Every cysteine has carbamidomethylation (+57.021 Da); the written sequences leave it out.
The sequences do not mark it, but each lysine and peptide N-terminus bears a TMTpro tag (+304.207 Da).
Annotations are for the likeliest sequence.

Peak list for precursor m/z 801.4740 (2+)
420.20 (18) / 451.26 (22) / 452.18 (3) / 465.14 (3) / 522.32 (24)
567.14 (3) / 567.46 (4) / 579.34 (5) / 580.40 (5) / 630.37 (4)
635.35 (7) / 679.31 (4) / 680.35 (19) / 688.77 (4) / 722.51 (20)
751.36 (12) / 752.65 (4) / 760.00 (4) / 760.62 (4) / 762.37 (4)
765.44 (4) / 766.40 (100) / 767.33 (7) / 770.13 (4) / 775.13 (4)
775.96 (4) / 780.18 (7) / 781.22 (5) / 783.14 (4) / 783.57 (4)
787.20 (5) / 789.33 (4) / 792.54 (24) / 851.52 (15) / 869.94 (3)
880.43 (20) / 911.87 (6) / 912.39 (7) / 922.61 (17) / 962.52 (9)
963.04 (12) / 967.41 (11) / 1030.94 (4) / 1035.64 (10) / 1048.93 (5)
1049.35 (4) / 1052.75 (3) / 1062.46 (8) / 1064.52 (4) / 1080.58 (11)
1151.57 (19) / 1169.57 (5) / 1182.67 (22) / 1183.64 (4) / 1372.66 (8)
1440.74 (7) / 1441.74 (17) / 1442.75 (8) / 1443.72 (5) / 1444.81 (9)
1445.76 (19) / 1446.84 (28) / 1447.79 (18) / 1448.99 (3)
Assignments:
451.26 y1+ +K
522.32 y2+ +A
635.35 y3+ +I
722.51 y4+ +S
851.52 y5+ +E
922.61 y6+ +A
1035.64 y7+ +L
1182.67 y8+ +F
420.20 b1+ +D
567.14 b2+ +F
680.35 b3+ +L
751.36 b4+ +A
880.43 b5+ +E
967.41 b6+ +S
1080.58 b7+ +I
1151.57 b8+ +A
1062.46 b7-H2O+
792.54 prec-H2O++
452.18 y1+ 13C
1183.64 y8+ 13C
Match: DFLAESIAK 99%
PTMs: only the fixed ones
Monoisotopic mass: 1600.9322 Da
Matched intensity: 43%
Bonds covered: 8 of 8
Protein: 3-methylmercaptopropionyl-CoA ligase (DmdB) (KY5_3951c, A0A291QB85)
Protein positions: 501-509
Species: Streptomyces formicae

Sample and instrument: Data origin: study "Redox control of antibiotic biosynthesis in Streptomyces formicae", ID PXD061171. Taxon: Streptomyces formicae. Sample details: material: whole-cell biomass; medium: SFM agar; time: 5 days growth. Enzymatic digestion was performed using trypsin. Data were collected with CID fragmentation on Orbitrap Eclipse. Fragments were measured at unit resolution, so match them within 0.5 m/z.